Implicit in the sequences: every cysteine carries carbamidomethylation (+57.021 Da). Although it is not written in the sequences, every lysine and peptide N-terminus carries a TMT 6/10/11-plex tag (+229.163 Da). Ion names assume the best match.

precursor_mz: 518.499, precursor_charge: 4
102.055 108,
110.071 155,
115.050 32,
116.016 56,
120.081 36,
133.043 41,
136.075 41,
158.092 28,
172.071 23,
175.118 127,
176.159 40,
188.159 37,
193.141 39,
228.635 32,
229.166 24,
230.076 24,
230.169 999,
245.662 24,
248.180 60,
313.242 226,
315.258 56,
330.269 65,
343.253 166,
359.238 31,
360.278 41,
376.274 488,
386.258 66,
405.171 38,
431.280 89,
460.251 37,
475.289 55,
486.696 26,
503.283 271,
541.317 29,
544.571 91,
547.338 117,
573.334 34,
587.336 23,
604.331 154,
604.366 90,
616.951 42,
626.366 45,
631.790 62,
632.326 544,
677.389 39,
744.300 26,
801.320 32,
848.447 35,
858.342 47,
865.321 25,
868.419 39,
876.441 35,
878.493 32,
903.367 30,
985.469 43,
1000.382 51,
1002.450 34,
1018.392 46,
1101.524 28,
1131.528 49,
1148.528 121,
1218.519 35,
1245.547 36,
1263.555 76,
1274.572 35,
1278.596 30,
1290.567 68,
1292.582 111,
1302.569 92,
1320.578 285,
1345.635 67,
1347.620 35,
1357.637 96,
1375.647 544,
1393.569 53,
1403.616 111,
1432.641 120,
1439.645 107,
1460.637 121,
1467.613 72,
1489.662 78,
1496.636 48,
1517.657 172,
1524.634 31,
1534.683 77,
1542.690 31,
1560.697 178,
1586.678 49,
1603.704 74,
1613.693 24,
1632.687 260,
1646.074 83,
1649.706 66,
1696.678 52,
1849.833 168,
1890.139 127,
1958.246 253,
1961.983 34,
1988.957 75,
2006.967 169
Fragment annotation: nothing assigned
Match: unassigned
Precursor neutral mass: 2069.967 Da

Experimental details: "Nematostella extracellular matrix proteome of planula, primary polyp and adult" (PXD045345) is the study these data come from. The sample comes from Nematostella vectensis. Sample details: material: decellularized mesoglea (extracellular matrix). Cleavage enzyme: trypsin. What were the spectra measured on? Q Exactive.